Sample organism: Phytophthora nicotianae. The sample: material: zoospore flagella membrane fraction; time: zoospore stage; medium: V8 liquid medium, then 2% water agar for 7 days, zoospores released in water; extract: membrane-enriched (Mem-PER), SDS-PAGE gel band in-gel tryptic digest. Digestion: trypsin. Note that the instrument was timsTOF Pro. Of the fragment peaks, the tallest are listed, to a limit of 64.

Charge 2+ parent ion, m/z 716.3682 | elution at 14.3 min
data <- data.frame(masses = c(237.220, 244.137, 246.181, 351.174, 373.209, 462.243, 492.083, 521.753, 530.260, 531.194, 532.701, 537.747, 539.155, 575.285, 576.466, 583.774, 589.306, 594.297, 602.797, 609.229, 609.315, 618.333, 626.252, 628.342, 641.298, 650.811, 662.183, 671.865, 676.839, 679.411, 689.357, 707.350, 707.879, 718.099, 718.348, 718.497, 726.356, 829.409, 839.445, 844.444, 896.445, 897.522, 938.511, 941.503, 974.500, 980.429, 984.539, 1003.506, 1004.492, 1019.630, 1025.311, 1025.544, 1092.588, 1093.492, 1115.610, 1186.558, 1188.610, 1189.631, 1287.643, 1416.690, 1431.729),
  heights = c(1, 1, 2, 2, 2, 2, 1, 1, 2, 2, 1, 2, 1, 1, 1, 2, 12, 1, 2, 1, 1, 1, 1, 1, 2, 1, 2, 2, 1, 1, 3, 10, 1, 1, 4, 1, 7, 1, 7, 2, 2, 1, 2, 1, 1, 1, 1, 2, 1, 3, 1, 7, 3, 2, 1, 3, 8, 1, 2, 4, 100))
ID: GSVYSVIHNNDVK
Assignment confidence: 99%
Elemental formula: C62H98N18O21
Calculated monoisotopic mass: 1430.7154 Da
Precursor mass error: +4.5 ppm
Matched intensity: 56%
Backbone bonds with an ion: 6 of 12
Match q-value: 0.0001
Neutral mass: 1430.722 Da
Order not shown by the fragments: G1-V3, H8-D11, V12-K13
Ion assignments:
y2 246.18
y6 726.36
y7 839.45
y8 938.51
y9 1025.54
y10 1188.61
b11 1186.56
b6-H2O 575.29
p 1431.73